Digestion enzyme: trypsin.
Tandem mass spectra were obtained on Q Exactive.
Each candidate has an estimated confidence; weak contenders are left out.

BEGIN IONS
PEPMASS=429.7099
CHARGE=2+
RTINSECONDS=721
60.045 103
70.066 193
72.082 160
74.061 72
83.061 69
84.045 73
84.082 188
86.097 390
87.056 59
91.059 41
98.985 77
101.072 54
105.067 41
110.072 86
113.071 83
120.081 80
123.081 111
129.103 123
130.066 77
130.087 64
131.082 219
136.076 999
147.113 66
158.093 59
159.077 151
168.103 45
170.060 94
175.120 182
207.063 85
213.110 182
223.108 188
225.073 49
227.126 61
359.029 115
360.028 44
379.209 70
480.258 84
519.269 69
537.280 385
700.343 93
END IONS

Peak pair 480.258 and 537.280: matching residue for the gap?
For a gap of 57.022, the match is glycine (G), with residue mass 57.021.

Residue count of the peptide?
Number of residues: 8.

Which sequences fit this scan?
1. ASYGTGFR: 99%

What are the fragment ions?
60.045 immonium S | 74.061 immonium T | 120.081 immonium F | 131.082 a2 | 136.076 immonium Y | 158.093 y1-NH3 | 159.077 b2 | 175.120 y1 | 379.209 y3 | 480.258 y4 | 519.269 y5-H2O | 537.280 y5 | 700.343 y6

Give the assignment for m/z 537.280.
What appears at m/z 537.280 is y5, namely the last 5 residues (GTGFR), charge 1+.

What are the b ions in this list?
b2.

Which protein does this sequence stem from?
Putative Vitamin B12 transporter BtuB (NITMOv2_1830, A0A0K2GBC1), residues 450 to 457.

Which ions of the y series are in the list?
y1, y3, y4, y5 and y6.